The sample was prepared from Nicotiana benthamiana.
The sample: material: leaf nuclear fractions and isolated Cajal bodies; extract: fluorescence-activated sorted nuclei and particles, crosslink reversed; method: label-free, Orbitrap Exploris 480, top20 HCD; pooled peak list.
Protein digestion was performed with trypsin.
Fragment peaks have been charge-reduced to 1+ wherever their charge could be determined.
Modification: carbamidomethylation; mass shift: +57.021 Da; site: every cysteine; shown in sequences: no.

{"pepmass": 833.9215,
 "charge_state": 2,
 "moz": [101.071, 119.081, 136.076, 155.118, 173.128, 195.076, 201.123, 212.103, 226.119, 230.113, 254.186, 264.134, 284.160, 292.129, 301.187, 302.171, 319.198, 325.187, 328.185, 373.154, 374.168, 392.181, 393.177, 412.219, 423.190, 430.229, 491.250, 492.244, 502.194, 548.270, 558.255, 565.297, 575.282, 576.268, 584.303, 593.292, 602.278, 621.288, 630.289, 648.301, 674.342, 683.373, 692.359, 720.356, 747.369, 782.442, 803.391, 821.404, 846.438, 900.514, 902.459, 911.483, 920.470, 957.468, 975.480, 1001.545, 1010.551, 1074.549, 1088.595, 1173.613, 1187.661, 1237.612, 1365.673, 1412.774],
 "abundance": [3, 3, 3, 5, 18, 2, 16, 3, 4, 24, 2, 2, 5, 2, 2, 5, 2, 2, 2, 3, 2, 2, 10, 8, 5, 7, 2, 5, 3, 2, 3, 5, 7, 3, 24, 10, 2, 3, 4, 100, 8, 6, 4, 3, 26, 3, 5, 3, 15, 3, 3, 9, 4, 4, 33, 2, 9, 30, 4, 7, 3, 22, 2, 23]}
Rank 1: SITQYVEVVPQM[Oxidation]EK (0.99)
PTMs: oxidation on M12; Chemical formula: C73H119N17O25S; Monoisotopic mass: 1665.8284 Da; Matched intensity: 87%; Cleavages seen: 9 of 13; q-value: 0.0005; Observed mass: 1665.828 Da
Fragment matches: 423.190 -> y3+, 648.301 -> y5+, 747.369 -> y6+, 846.438 -> y7+, 975.480 -> y8+, 1074.549 -> y9+, 1237.612 -> y10+, 1365.673 -> y11+, 201.123 -> b2+, 302.171 -> b3+, 430.229 -> b4+, 593.292 -> b5+, 692.359 -> b6+, 821.404 -> b7+, 920.470 -> b8+, 584.303 -> y5-CH4SO+, 630.289 -> y5-H2O+, 683.373 -> y6-CH4SO+, 782.442 -> y7-CH4SO+, 911.483 -> y8-CH4SO+, 957.468 -> y8-H2O+, 1010.551 -> y9-CH4SO+, 1173.613 -> y10-CH4SO+, 284.160 -> b3-H2O+, 412.219 -> b4-H2O+, 575.282 -> b5-H2O+, 576.268 -> b5-NH3+, 803.391 -> b7-H2O+, 902.459 -> b8-H2O+, 173.128 -> a2+, 565.297 -> a5+, 212.103 -> int(TQ-H2O), 226.119 -> int(PQ), 230.113 -> int(TQ), 264.134 -> int(QY-CO), 292.129 -> int(QY), 325.187 -> int(VPQ), 328.185 -> int(VEV), 373.154 -> int(PQM[Oxidation]), 374.168 -> int(YVE-H2O), 392.181 -> int(YVE), 393.177 -> int(TQY), 491.250 -> int(YVEV), 492.244 -> int(TQYV), 502.194 -> int(PQM[Oxidation]E), 101.071 -> Q immonium, 136.076 -> Y immonium